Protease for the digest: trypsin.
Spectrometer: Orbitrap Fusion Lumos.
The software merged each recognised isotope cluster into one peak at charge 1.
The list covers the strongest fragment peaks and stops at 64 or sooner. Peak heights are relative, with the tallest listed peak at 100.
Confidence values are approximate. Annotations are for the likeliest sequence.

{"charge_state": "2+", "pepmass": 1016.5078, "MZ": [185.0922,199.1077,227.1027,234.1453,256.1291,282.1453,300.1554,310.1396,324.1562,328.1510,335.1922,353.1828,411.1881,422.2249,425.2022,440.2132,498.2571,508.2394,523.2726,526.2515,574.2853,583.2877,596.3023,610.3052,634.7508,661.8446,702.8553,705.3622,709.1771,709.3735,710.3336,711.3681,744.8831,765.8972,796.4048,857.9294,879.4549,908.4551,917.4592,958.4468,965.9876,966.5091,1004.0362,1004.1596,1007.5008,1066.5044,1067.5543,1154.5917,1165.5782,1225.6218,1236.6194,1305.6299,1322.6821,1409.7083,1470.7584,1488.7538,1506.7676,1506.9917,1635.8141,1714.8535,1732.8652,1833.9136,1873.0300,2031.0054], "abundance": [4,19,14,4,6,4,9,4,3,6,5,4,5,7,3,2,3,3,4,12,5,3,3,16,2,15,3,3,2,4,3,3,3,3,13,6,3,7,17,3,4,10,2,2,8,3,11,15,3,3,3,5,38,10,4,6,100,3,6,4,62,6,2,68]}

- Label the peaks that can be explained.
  {"234.1453": "y2 +SK", "335.1922": "y3 +T", "422.2249": "y4 +S", "523.2726": "y5 +T", "610.3052": "y6 +S", "709.3735": "y7 +V", "796.4048": "y8 +S", "966.5091": "y10 +VA", "1067.5543": "y11 +T", "1154.5917": "y12 +S", "1225.6218": "y13 +A", "1322.6821": "y14 +P", "661.8446": "y14++", "1409.7083": "y15 +S", "705.3622": "y15++", "1506.7676": "y16 +P", "1635.8141": "y17 +E", "1732.8652": "y18 +P", "1833.9136": "y19 +T", "917.4592": "y19++", "965.9876": "y20++ +P", "199.1077": "b2 +TP", "300.1554": "b3 +T", "526.2515": "b5 +PE", "710.3336": "b7 +PS", "1066.5044": "b11", "1165.5782": "b12 +V", "1236.6194": "b13 +A", "1488.7538": "y16-H2O", "744.8831": "y16-H2O++", "1714.8535": "y18-H2O", "857.9294": "y18-H2O++", "908.4551": "y19-H2O++", "282.1453": "b3-H2O", "508.2394": "b5-H2O", "1305.6299": "b14-H2O", "498.2571": "a5", "1007.5008": "p-H2O++", "185.0922": "internal PS", "227.1027": "internal PE", "256.1291": "internal SPA", "310.1396": "internal TPE-H2O", "324.1562": "internal PEP", "328.1510": "internal TPE", "353.1828": "internal PSPA", "411.1881": "internal PEPS", "425.2022": "internal PTPE", "440.2132": "internal PSPAS"}

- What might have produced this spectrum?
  {"TPTPEPSPASTVASVSTSTSK": "99%"}

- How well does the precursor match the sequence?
  Compared with the calculated m/z (1016.5077), the error amounts to +0.1 ppm.

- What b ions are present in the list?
  b2, b3, b5, b7, b11, b12 and b13.

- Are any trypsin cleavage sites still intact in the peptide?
  No.

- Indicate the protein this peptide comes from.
  Ergosteryl-beta-glucosidase (EGH1, P40566), residues 594 to 614.